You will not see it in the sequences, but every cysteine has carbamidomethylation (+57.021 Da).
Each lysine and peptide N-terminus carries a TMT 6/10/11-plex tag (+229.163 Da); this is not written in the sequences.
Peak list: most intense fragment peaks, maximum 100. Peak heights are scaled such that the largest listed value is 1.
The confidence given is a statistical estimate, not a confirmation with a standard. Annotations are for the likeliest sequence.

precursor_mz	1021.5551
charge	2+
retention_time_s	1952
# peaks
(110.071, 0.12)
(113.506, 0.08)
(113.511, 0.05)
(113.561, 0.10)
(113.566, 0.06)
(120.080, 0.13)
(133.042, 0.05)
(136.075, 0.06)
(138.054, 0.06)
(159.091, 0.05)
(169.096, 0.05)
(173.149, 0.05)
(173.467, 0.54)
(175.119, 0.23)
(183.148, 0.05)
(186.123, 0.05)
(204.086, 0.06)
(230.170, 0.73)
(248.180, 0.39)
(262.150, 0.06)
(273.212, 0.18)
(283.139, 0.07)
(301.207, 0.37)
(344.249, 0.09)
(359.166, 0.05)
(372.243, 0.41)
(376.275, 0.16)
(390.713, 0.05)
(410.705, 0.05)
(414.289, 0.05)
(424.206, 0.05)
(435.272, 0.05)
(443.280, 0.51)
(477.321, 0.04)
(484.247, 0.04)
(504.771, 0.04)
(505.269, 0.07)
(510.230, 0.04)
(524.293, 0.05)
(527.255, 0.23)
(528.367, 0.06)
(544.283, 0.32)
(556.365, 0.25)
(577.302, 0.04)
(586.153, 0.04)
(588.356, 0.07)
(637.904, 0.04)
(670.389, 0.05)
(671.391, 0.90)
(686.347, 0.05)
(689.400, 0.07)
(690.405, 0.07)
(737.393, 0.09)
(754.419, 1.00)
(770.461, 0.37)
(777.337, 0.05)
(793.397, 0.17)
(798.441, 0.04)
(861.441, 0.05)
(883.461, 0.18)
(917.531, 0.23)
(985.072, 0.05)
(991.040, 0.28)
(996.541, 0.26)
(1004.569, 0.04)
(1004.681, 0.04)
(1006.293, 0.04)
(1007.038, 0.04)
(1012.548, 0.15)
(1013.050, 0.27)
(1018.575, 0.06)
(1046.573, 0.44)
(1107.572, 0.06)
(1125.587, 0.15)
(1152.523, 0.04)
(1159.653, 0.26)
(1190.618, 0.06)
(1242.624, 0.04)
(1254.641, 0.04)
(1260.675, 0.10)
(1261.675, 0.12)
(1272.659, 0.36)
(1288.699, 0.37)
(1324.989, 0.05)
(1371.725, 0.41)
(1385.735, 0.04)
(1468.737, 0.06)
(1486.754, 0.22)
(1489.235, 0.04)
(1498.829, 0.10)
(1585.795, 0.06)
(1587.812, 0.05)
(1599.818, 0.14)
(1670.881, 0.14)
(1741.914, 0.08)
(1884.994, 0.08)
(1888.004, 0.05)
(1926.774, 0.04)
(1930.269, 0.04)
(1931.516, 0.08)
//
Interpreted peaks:
120.080 immonium F
169.096 internal PA
175.119 y1
230.170 intact tag
262.150 y2
273.212 a1
283.139 internal PAN
301.207 b1
344.249 a2
359.166 y3-NH3
372.243 b2
443.280 b3
527.255 y5-NH3
528.367 a4
544.283 y5
556.365 b4
671.391 b5
737.393 y7-NH3
754.419 y7
770.461 b6
883.461 y8
917.531 b7
996.541 y9
1012.548 prec-H2O^2
1013.050 prec-NH3^2
1018.575 a8
1046.573 b8
1107.572 y10-H2O
1125.587 y10
1159.653 b9
1254.641 y11-H2O
1272.659 y11
1288.699 b10
1371.725 y12
1385.735 b11
1468.737 y13-H2O
1486.754 y13
1498.829 b12
1599.818 y14
1670.881 y15
1741.914 y16
Sequence: AAALDVFELEPLPANSR
Conf.: 0.99
Modified residues: only the fixed ones
Intensity explained: 69%
Protein: D-isomer specific 2-hydroxyacid dehydrogenase NAD-binding domain-containing protein (CTHT_0073900, G0SHZ2)
Order not fixed by the main ion series: P13-N15

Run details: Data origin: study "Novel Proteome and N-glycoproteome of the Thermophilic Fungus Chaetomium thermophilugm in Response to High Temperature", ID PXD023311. The sample originates from Thermochaetoides thermophila. Enzyme: trypsin. For these measurements the instrument was Q Exactive Plus and fragmentation was done by HCD.